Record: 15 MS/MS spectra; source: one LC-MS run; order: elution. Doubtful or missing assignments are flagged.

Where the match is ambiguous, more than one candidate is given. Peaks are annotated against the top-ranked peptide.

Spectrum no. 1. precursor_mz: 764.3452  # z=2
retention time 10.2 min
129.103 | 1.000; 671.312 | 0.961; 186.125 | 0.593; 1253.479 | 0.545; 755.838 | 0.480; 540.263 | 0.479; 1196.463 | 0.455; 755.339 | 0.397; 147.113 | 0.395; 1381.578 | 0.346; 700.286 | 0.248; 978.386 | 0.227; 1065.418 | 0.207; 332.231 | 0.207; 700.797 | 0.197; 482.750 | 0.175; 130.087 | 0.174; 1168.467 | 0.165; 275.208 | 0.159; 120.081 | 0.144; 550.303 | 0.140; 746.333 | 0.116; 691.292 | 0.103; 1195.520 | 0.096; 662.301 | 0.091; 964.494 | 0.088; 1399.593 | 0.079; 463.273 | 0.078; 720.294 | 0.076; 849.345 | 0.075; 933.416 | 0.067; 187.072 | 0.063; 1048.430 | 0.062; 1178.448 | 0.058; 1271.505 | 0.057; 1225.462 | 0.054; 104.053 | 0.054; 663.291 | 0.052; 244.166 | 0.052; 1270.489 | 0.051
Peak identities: 129.103 -> y1-18; 671.312 -> y11^2+; 186.125 -> int. GK; 1253.479 -> b11; 755.838 -> precursor-17^2+; 540.263 -> y9^2+; 1196.463 -> b10; 755.339 -> precursor-18^2+; 147.113 -> y1; 1381.578 -> b12; 978.386 -> b8; 1065.418 -> b9; 332.231 -> y3; 482.750 -> y8^2+; 130.087 -> y1-17; 1168.467 -> a10; 275.208 -> y2; 120.081 -> imm. F; 550.303 -> y5; 691.292 -> b12^2+; 662.301 -> y11-18^2+; 964.494 -> y8; 463.273 -> y4; 720.294 -> b6; 849.345 -> b7; 187.072 -> b2; 1178.448 -> b10-18; 104.053 -> imm. M
Candidates, best first:
* ADFDDREESMGKK | 0.99
Explained intensity: 88%
Cleavages seen: 10 of 12

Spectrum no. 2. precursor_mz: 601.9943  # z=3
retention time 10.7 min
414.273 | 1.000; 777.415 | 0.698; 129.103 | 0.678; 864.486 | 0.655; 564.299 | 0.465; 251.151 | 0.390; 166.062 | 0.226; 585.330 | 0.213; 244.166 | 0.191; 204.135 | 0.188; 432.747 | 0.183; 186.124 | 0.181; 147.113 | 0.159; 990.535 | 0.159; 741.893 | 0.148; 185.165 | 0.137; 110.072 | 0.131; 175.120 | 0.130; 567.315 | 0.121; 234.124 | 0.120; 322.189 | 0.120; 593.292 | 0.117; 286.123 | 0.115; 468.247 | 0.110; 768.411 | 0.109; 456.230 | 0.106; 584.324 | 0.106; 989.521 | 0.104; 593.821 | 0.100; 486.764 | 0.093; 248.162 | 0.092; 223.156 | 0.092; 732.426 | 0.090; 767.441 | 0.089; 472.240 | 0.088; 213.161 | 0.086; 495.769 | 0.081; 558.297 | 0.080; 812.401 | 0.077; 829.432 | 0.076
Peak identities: 777.415 -> y16^2+; 129.103 -> y1-18; 864.486 -> y8; 564.299 -> y17^3+; 251.151 -> b2; 432.747 -> y8^2+; 186.124 -> int. GK; 147.113 -> y1; 741.893 -> y15^2+; 110.072 -> imm. H; 567.315 -> y5; 322.189 -> b3; 468.247 -> y4; 768.411 -> y16-18^2+; 248.162 -> y2; 223.156 -> a2; 767.441 -> y7; 812.401 -> b9; 829.432 -> b17^2+
Candidates, best first:
* IHASSGTTGKPTVVGYTK | 0.99
Explained intensity: 56%
Cleavages seen: 10 of 17

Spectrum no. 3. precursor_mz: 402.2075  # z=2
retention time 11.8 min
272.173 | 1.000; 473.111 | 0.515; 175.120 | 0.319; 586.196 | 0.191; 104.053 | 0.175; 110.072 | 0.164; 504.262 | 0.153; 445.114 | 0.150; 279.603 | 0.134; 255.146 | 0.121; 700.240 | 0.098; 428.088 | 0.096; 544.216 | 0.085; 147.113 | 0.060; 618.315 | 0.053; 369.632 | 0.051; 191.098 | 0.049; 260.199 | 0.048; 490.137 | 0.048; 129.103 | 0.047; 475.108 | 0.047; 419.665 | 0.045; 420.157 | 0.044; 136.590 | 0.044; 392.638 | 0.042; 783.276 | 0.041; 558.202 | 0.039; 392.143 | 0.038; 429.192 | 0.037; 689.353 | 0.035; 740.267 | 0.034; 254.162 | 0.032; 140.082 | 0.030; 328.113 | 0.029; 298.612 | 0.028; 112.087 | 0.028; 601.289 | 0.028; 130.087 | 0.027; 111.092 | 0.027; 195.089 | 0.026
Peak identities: 110.072 -> imm. H; 544.216 -> b5; 147.113 -> y1; 260.199 -> y2; 129.103 -> y1-18; 429.192 -> b4; 130.087 -> y1-17; 195.089 -> b2
Candidates, best first:
* HGSFDLK | 0.90
Explained intensity: 12%
Cleavages seen: 4 of 6

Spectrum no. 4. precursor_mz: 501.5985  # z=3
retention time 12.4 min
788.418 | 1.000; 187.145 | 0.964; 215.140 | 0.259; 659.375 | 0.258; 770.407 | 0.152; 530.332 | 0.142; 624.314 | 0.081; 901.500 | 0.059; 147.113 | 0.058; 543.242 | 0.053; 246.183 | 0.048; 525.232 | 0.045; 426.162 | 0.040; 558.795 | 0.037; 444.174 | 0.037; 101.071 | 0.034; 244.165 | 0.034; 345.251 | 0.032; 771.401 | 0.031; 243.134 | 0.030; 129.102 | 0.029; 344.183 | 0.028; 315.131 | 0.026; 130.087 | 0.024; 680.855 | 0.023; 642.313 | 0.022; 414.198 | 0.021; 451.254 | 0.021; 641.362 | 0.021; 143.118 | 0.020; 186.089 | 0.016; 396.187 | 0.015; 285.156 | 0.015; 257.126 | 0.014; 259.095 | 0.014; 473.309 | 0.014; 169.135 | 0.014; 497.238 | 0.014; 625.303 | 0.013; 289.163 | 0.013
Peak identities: 624.314 -> y11^2+; 558.795 -> y10^2+; 680.855 -> y12^2+
Candidates, best first:
* AAIMADRGDLEGKR | 0.60
Likely interfering peptide: TLEEGQVVK (2+), giving 147.113 -> y1; 215.140 -> b2; 246.183 -> y2; 344.183 -> b3; 345.251 -> y3; 473.309 -> y4; 530.332 -> y5; 659.375 -> y6; 788.418 -> y7; 901.500 -> y8

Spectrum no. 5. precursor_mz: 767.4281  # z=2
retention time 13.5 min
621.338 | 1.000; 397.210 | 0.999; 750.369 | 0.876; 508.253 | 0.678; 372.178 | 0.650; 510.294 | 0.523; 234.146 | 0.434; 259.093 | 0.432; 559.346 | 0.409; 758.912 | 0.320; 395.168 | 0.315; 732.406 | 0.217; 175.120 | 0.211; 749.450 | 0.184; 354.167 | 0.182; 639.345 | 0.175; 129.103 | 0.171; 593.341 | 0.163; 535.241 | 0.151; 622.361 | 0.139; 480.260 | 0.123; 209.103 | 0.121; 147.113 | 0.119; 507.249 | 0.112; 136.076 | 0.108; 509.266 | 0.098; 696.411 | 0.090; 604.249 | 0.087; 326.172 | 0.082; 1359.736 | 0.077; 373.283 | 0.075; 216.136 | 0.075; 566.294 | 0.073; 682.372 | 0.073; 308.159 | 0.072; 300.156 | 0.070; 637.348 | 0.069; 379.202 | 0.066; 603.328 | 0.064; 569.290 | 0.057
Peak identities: 758.912 -> precursor-17^2+; 175.120 -> y1; 136.076 -> imm. Y; 1359.736 -> b11; 566.294 -> y4
Candidates, best first:
* LRAQIEKEYVER | 0.60

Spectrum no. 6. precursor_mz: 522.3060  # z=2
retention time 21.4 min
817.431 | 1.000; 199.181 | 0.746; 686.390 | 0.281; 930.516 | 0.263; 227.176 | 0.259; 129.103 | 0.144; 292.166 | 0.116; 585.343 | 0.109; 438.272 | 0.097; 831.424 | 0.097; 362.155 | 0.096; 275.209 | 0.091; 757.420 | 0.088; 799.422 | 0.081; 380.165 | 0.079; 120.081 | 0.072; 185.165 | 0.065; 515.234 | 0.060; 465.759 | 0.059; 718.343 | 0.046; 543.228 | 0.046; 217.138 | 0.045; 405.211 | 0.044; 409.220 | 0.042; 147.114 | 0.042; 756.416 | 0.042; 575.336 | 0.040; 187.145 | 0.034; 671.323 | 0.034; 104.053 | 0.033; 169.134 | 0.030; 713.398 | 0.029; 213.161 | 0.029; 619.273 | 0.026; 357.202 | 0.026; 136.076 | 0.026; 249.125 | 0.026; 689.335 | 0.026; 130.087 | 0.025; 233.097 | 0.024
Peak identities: 817.431 -> y6; 199.181 -> a2; 686.390 -> y5; 930.516 -> y7; 227.176 -> b2; 129.103 -> y1-18; 292.166 -> int. YK; 585.343 -> y4; 438.272 -> y3; 362.155 -> int. MTF-18; 275.209 -> y2; 799.422 -> y6-18; 380.165 -> int. MTF; 120.081 -> imm. F; 465.759 -> y7^2+; 543.228 -> int. MTFY; 409.220 -> y6^2+; 147.114 -> y1; 104.053 -> imm. M; 136.076 -> imm. Y; 249.125 -> int. TF; 130.087 -> y1-17; 233.097 -> int. MT
Candidates, best first:
* IIMTFYKK | 0.99
Explained intensity: 83%
Cleavages seen: 7 of 7

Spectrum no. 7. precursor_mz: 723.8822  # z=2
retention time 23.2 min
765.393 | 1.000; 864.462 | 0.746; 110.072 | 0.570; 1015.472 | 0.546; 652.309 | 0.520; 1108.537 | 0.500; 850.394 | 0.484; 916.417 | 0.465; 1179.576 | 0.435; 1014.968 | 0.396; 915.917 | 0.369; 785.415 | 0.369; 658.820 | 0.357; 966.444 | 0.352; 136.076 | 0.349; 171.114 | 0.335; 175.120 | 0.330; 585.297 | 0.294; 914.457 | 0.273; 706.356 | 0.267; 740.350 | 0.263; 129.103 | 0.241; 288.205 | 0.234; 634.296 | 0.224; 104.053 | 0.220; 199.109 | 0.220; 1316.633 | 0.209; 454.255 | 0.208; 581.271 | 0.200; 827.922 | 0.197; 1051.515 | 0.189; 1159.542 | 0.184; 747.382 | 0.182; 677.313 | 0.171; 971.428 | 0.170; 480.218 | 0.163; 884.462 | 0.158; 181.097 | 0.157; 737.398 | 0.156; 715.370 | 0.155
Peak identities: 658.820 -> y12-17^2+; 175.120 -> y1; 288.205 -> y2; 104.053 -> imm. M; 1316.633 -> y12-17; 1159.542 -> b11; 715.370 -> precursor-17^2+
Candidates, best first:
* ISLGGMRDEAEIR | 0.60
Likely interfering peptide: ADGVHTALVPTMGYYHAGHESLMAHAR (4+), giving 454.255 -> y4; 480.218 -> b5; 581.271 -> b6; 585.297 -> y5; 652.309 -> b7; 765.393 -> b8; 864.462 -> b9; 914.457 -> y8; 1051.515 -> y9; 1108.537 -> y10; 1179.576 -> y11

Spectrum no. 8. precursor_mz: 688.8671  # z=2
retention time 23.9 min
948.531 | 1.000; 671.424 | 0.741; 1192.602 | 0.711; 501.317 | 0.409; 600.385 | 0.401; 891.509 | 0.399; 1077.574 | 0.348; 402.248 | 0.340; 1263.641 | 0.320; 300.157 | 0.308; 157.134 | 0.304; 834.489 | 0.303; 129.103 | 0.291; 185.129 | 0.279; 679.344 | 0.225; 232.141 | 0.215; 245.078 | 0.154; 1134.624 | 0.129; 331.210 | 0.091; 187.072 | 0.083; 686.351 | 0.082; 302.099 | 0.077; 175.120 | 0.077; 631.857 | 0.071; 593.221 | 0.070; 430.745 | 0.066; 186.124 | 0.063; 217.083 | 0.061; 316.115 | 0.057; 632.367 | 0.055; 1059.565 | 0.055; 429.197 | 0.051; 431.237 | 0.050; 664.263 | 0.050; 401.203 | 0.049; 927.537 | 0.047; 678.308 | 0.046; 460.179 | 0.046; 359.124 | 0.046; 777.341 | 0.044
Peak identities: 948.531 -> y10; 671.424 -> y7; 1192.602 -> y12; 501.317 -> y5; 600.385 -> y6; 891.509 -> y9; 1077.574 -> y11; 402.248 -> y4; 1263.641 -> y13; 300.157 -> b3; 157.134 -> a2; 834.489 -> y8; 185.129 -> b2; 232.141 -> y2; 245.078 -> int. DE; 331.210 -> y3; 187.072 -> int. AD; 302.099 -> int. DEG; 175.120 -> y1; 217.083 -> int. DE-28; 316.115 -> int. ADE; 1059.565 -> y11-18; 429.197 -> b4; 401.203 -> a4; 359.124 -> int. DEGG; 777.341 -> b8
Candidates, best first:
* IADEGGYAVVAVGR | 0.99
Explained intensity: 84%
Cleavages seen: 13 of 13

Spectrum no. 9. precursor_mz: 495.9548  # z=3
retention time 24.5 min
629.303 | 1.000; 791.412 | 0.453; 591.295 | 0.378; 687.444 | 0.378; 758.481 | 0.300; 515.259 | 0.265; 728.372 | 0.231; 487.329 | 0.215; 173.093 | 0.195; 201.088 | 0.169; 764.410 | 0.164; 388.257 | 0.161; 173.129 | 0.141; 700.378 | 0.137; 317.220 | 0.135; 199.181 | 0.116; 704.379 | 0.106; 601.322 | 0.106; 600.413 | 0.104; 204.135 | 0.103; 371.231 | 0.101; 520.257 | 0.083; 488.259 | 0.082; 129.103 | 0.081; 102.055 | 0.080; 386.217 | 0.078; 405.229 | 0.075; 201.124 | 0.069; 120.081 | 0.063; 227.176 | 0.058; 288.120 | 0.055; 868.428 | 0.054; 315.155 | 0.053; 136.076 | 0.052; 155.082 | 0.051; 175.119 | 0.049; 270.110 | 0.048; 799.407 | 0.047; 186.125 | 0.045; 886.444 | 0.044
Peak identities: 629.303 -> b6; 687.444 -> y7; 758.481 -> y8; 515.259 -> b5; 728.372 -> b7; 487.329 -> y5; 388.257 -> y4; 173.129 -> int. SI-28; 700.378 -> a7; 317.220 -> y3; 600.413 -> y6; 204.135 -> y2; 371.231 -> y4-17; 129.103 -> y1-18; 102.055 -> imm. E; 386.217 -> b4; 201.124 -> int. SI; 288.120 -> int. GTE; 868.428 -> b9-18; 315.155 -> b6^2+; 270.110 -> int. GTE-18; 799.407 -> b8; 186.125 -> y2-18; 886.444 -> b9
Candidates, best first:
* RAGTENVASIVALGK | 0.99
Explained intensity: 64%
Cleavages seen: 10 of 14

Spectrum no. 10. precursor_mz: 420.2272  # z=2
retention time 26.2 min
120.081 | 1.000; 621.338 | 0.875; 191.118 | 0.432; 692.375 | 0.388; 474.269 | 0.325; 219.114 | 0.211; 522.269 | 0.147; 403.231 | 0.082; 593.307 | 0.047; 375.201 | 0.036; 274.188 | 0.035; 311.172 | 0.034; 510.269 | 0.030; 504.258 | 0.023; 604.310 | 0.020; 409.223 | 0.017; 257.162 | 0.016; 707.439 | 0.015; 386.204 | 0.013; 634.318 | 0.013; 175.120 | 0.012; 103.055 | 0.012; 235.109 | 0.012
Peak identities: 120.081 -> imm. F; 621.338 -> y5; 191.118 -> a2; 692.375 -> y6; 474.269 -> y4; 219.114 -> b2; 403.231 -> y3; 274.188 -> y2; 311.172 -> y5^2+; 504.258 -> int. FAER; 604.310 -> y5-17; 257.162 -> y2-17; 386.204 -> y3-17
Candidates, best first:
* FAFAERV | 0.99
Explained intensity: 91%
Cleavages seen: 5 of 6

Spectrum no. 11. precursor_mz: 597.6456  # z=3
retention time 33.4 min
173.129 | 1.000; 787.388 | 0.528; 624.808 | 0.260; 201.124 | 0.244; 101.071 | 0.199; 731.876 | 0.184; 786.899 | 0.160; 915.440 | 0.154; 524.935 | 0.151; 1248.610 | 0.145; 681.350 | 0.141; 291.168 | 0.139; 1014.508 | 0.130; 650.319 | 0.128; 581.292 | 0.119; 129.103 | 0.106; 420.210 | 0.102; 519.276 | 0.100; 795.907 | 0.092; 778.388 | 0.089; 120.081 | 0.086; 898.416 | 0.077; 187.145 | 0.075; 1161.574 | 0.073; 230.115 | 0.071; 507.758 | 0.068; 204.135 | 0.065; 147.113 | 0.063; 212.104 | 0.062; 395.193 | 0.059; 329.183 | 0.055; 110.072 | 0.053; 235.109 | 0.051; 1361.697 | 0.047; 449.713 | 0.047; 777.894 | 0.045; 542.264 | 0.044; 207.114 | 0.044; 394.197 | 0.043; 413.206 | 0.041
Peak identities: 173.129 -> a2; 624.808 -> y11^2+; 201.124 -> b2; 101.071 -> imm. Q; 731.876 -> y13^2+; 786.899 -> y14-18^2+; 915.440 -> y8; 1248.610 -> y11; 681.350 -> y12^2+; 291.168 -> y3; 1014.508 -> y9; 650.319 -> y6; 581.292 -> y10^2+; 129.103 -> y1-18; 420.210 -> y4; 519.276 -> y5; 795.907 -> y14^2+; 120.081 -> imm. F; 898.416 -> y8-17; 1161.574 -> y10; 230.115 -> int. QT; 507.758 -> y9^2+; 204.135 -> y2; 147.113 -> y1; 212.104 -> int. QT-18; 329.183 -> b3; 110.072 -> imm. H; 235.109 -> int. SF; 1361.697 -> y12; 449.713 -> y8-17^2+; 207.114 -> int. SF-28; 394.197 -> y7^2+; 413.206 -> b4-17
Candidates, best first:
* TVQTLSFVQHMVESGK | 0.99
Explained intensity: 81%
Cleavages seen: 14 of 15

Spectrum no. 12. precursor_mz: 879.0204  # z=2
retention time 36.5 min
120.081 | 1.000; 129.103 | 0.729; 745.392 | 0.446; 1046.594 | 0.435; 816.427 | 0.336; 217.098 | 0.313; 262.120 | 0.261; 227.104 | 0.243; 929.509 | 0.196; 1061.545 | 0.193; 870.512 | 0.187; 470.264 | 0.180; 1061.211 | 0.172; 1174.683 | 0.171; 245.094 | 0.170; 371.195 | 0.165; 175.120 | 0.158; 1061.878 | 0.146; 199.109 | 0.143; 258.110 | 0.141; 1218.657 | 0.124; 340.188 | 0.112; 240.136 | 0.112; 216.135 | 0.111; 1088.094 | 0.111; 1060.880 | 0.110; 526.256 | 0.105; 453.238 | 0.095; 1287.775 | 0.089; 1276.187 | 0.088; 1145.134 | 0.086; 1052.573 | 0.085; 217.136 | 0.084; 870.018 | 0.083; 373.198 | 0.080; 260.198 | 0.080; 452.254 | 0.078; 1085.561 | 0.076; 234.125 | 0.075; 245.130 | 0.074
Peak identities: 129.103 -> y1-18; 1046.594 -> y10; 870.512 -> precursor-17^2+; 470.264 -> b4; 1174.683 -> y11; 371.195 -> b3; 258.110 -> b2; 453.238 -> b4-17; 1287.775 -> y12; 870.018 -> precursor-18^2+; 260.198 -> y2; 452.254 -> b4-18
Candidates, best first:
* QEIVIKPLGAYLGDLK | 0.90
Explained intensity: 32%
Cleavages seen: 6 of 15

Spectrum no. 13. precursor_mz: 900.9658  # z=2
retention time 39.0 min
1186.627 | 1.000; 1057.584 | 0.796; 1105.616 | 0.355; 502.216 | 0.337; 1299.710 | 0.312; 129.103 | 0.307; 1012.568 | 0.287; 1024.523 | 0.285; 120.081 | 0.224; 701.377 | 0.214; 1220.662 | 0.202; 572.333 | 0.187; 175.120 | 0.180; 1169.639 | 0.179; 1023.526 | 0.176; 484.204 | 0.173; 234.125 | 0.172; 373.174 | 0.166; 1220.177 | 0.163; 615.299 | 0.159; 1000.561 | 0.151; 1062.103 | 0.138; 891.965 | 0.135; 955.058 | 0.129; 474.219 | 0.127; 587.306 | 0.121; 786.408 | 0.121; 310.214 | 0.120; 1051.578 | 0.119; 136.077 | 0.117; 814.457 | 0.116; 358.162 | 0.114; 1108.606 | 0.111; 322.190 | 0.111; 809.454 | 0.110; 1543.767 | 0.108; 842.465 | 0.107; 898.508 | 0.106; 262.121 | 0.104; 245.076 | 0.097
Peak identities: 1186.627 -> y10; 1057.584 -> y9; 502.216 -> b5; 1299.710 -> y11; 120.081 -> imm. F; 701.377 -> y5; 572.333 -> y4; 175.120 -> y1; 484.204 -> b5-18; 373.174 -> b4; 615.299 -> b6; 1000.561 -> y8; 891.965 -> precursor-18^2+; 474.219 -> a5; 587.306 -> a6; 814.457 -> y6; 358.162 -> int. IDE; 322.190 -> y2; 245.076 -> int. DE
Candidates, best first:
* SGIDEIEGVSIEHLFR | 0.99
Explained intensity: 57%
Cleavages seen: 10 of 15

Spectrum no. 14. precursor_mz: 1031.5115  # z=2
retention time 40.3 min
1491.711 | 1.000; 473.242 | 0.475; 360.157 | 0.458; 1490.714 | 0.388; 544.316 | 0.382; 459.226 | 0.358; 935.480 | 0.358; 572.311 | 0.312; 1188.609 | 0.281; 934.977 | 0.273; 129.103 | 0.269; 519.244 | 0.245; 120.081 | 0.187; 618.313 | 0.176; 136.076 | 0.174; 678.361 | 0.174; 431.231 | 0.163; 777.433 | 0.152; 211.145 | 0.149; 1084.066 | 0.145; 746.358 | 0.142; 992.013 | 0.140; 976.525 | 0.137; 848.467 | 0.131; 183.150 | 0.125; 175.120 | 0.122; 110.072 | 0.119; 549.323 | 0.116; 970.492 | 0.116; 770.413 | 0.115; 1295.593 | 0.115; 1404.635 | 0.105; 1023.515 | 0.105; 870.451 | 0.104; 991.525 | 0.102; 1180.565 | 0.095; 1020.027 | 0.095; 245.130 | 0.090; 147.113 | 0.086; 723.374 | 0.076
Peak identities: 473.242 -> b4; 360.157 -> int. PFD; 1490.714 -> y14; 544.316 -> a5; 459.226 -> int. PFDV; 935.480 -> y9; 572.311 -> b5; 129.103 -> y1-18; 519.244 -> y5; 120.081 -> imm. F; 618.313 -> y6; 211.145 -> b2; 183.150 -> a2; 147.113 -> y1
Candidates, best first:
* LPFDVPVDEDGFIVGGEEK | 0.90
Explained intensity: 47%
Cleavages seen: 7 of 18

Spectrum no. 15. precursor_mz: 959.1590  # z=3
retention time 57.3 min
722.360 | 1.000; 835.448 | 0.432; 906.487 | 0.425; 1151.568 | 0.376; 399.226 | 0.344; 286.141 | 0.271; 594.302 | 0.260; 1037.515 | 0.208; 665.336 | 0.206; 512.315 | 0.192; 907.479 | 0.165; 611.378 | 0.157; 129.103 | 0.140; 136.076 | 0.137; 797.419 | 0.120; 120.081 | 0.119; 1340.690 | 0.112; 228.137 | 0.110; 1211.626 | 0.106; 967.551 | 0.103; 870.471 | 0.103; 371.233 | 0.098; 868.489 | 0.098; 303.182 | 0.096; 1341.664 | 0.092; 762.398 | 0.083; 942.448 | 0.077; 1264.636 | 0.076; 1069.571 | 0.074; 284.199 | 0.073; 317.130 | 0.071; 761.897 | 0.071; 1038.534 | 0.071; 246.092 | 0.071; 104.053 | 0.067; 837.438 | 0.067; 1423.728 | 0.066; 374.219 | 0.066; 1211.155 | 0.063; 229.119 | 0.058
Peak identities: 722.360 -> y8; 835.448 -> y9; 906.487 -> y10; 1151.568 -> y12; 399.226 -> b4; 286.141 -> b3; 594.302 -> y6; 1037.515 -> y11; 665.336 -> y7; 512.315 -> b5; 611.378 -> b6; 136.076 -> imm. Y; 228.137 -> int. QV; 1211.626 -> b11; 967.551 -> b9; 371.233 -> a4; 868.489 -> b8; 303.182 -> y3; 1264.636 -> y13; 284.199 -> int. LGI; 317.130 -> int. NMA; 246.092 -> int. NM; 104.053 -> imm. M; 374.219 -> y4; 229.119 -> b2
Candidates, best first:
* DLGIIVEQVEDEISAINMAIGAGYAGAR | 0.99
Explained intensity: 78%
Cleavages seen: 18 of 27

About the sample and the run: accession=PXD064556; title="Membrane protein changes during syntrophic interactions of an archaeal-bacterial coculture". Species listed for the study: Nitratidesulfovibrio vulgaris str. Hildenborough and Methanococcus maripaludis S2. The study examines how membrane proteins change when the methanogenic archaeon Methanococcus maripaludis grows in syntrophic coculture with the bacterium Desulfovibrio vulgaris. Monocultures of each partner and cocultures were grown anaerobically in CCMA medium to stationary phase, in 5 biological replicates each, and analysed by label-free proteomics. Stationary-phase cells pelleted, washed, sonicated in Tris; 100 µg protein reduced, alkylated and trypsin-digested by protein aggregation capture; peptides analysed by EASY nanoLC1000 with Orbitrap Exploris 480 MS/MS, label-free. Recorded for this sample: material: whole cells; medium: CCMA medium, anaerobic, 37 °C; time: stationary phase. Digest: trypsin. Fragmentation was carried out by HCD, with Orbitrap Exploris 480 as the instrument.